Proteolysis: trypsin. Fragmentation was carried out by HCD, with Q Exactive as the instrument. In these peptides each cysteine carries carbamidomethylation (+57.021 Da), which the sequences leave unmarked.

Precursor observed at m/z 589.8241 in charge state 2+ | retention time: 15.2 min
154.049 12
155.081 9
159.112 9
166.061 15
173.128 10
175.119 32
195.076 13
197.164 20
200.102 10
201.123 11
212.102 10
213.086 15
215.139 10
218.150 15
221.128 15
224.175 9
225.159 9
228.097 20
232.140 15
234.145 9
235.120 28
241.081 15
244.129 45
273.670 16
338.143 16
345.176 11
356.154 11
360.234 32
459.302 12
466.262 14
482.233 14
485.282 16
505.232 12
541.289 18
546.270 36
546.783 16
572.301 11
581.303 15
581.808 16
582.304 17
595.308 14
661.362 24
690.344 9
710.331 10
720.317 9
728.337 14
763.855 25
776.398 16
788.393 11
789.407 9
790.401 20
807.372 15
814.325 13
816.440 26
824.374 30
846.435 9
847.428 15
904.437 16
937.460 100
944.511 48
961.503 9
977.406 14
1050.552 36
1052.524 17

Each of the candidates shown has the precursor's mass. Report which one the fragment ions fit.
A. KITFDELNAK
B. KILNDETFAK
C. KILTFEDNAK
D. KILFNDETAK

KILNDETFAK, choice B.

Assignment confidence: 99%
Explained peaks: 201.123: y2-NH3, 218.150: y2, 224.175: b2-H2O, 225.159: b2-NH3, 466.262: y4, 581.303: prec-NH3²⁺, 581.808: prec-NH3²⁺ M+1, 595.308: y5, 710.331: y6, 824.374: y7, 937.460: y8, 961.503: b8, 1050.552: y9